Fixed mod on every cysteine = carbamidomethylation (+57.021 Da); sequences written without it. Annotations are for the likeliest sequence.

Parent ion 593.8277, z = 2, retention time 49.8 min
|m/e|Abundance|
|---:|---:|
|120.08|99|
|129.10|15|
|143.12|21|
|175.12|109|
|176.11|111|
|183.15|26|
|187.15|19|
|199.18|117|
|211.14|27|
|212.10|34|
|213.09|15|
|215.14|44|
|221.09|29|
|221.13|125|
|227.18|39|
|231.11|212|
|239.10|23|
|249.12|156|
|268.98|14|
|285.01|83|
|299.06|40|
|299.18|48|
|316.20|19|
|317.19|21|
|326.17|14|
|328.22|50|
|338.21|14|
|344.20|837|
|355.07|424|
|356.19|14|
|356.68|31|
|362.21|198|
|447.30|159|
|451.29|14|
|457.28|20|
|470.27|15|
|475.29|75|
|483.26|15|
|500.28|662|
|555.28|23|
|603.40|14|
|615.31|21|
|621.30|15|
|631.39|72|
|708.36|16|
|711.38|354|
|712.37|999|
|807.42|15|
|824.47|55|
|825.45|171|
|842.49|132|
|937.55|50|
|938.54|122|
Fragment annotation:
175.12  y1 +R
500.28  y4 +PLD
615.31  y5 +N[Deamidated]
712.37  y6 +P
356.68  y6++
825.45  y7 +I
938.54  y8 +I
249.12  b2 +FT
362.21  b3 +I
475.29  b4 +I
483.26  y4-NH3
231.11  b2-H2O
344.20  b3-H2O
457.28  b4-H2O
221.13  a2
447.30  a4
183.15  int IP-CO
187.15  int TI-CO
199.18  int II-CO
211.14  int IP
213.09  int PN[Deamidated]
215.14  int TI
227.18  int II
326.17  int IPN[Deamidated]
328.22  int TII
120.08  F immonium
Hits: {"FTIIPN[Deamidated]PLDR": "confident"}
Mods: deamidation on N6; Formula: C55H87N13O16; Calculated monoisotopic mass: 1185.6394 Da; Error: +1.2 ppm; Explained intensity: 72%; Cleavages seen: 6 of 9; Organism: Homo sapiens; Measured neutral mass: 1185.641 Da

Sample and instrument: The sample comes from Homo sapiens. The peptides come from proteins digested with trypsin. The experiment used HCD for fragmentation.